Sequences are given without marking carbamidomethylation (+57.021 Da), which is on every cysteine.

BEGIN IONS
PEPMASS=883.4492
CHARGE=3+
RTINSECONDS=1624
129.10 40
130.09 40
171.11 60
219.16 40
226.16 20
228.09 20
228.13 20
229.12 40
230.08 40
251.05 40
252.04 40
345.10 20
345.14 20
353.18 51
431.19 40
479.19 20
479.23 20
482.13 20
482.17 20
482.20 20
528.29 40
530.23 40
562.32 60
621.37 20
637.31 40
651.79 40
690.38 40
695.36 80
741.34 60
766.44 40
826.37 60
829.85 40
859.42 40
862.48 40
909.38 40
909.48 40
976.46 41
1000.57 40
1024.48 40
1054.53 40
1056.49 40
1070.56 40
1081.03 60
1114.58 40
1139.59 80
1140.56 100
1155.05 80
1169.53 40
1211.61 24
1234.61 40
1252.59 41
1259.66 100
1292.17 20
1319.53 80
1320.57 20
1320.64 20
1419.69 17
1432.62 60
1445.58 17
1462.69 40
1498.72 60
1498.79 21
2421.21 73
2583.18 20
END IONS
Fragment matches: 562.32 y4, 1139.59 y9, 695.36 y11++ +HI, 1024.48 y17++, 1081.03 y18++ +L, 2421.21 y20 +LF, 1259.66 b11
Best candidate: KVLFLEDDDLAHIYDGELHIHR
Conf.: 60%
Neutral mass: 2647.326 Da

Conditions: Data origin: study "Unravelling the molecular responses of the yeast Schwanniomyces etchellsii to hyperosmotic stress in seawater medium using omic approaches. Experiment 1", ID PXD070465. Experimental condition: organism: Schwanniomyces etchellsii; strain: CECT 11406; material: yeast cells. Protease for the digest: trypsin. The mass spectrometer used for acquisition was TripleTOF 6600+.